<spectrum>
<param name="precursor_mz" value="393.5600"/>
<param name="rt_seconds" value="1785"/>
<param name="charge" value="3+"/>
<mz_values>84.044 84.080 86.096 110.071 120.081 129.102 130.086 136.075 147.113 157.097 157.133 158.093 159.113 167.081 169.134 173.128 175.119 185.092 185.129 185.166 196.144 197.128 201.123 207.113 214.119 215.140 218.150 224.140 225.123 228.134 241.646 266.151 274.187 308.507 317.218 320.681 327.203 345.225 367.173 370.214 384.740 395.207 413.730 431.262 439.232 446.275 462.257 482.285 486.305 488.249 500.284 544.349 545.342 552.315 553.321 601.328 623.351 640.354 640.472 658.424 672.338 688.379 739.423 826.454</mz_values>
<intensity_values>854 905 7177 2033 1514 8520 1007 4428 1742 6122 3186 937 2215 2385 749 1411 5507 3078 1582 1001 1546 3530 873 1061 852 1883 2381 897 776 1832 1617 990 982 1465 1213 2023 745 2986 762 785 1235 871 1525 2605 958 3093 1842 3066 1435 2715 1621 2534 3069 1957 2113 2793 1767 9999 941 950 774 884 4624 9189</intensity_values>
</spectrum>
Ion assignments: 175.119 -> y1+ +R | 274.187 -> y2+ +V | 345.225 -> y3+ +A | 482.285 -> y4+ +H | 241.646 -> y4++ | 553.321 -> y5+ +A | 640.354 -> y6+ +S | 320.681 -> y6++ | 739.423 -> y7+ +V | 370.214 -> y7++ | 826.454 -> y8+ +S | 413.730 -> y8++ | 462.257 -> y9++ +P | 308.507 -> y9+++ | 157.097 -> b2+ +GV | 158.093 -> y1-NH3+ | 552.315 -> y11-H2O++ | 129.102 -> a2+ | 167.081 -> internal PS-H2O | 169.134 -> internal VP-CO | 185.092 -> internal PS | 197.128 -> internal VP | 367.173 -> internal SAHA | 395.207 -> internal VSAH | 110.071 -> immonium H
ID: GVVPSVSAHAVR
Chance of being right: 99%
Alternatives: -
Calculated mass: 1177.6568 Da
Error: +1.2 ppm
Cleavages seen: 10 of 11
Protein match: Uncharacterized protein (TGME49_207370, S8GKV7)
Taxon: Toxoplasma gondii
Neutral mass: 1177.658 Da
Order not shown by the fragments: G1-V2

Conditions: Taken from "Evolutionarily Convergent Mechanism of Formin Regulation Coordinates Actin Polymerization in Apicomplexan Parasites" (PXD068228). Origin (species): Toxoplasma gondii ME49. Conditions of this sample: strain: ME49; extract: in-gel tryptic digest. For digestion, trypsin was used. Spectra were acquired on Orbitrap Eclipse.